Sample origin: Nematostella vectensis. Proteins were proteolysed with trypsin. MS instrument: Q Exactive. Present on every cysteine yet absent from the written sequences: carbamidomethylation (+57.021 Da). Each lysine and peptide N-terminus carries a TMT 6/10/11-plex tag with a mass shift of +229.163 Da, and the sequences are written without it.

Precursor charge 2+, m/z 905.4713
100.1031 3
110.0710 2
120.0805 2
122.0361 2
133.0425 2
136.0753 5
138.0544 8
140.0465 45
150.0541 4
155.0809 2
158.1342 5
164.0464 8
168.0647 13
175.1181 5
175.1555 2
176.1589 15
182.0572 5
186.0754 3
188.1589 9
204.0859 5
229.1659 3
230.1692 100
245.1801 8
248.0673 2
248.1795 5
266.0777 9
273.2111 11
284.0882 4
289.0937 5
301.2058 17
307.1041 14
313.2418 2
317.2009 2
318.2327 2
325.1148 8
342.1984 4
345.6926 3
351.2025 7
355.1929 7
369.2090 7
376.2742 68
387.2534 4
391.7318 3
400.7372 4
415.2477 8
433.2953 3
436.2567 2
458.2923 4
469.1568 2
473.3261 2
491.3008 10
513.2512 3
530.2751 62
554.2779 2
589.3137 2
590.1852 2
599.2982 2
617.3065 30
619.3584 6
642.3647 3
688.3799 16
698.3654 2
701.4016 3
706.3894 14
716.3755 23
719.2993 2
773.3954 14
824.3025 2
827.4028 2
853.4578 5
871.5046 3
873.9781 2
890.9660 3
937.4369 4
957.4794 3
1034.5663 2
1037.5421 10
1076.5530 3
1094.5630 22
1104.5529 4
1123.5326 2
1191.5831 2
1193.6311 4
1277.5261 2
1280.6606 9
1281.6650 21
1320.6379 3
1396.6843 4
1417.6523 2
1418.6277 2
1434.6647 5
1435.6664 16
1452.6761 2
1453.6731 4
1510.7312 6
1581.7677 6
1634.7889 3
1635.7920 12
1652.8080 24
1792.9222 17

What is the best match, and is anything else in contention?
{"ANDSVGPSFSQDK": 0.99}

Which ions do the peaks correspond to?
120.0805 [Imm-F], 155.0809 [int GP], 230.1692 [whole tag], 273.2111 [a1], 301.2058 [b1], 376.2742 [y1], 387.2534 [a2], 415.2477 [b2], 491.3008 [y2], 513.2512 [b3-NH3], 530.2751 [b3], 589.3137 [a4], 599.2982 [b4-H2O], 617.3065 [b4], 619.3584 [y3], 688.3799 [y4-H2O], 698.3654 [b5-H2O], 706.3894 [y4], 716.3755 [b5], 773.3954 [b6], 853.4578 [y5], 957.4794 [b8], 1037.5421 [y7], 1076.5530 [y8-H2O], 1094.5630 [y8], 1104.5529 [b9], 1191.5831 [b10], 1193.6311 [y9], 1280.6606 [y10], 1434.6647 [b12]

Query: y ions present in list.
y1, y2, y3, y4, y5, y7, y8, y9 and y10.

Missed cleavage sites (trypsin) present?
Zero missed sites.

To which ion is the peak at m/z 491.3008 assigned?
The peak at m/z 491.3008 comes from y2, that is, the last 2 residues (DK), charge 1+.

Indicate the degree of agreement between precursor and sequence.
m/z calculated: 905.4728. Resulting error: -1.7 ppm.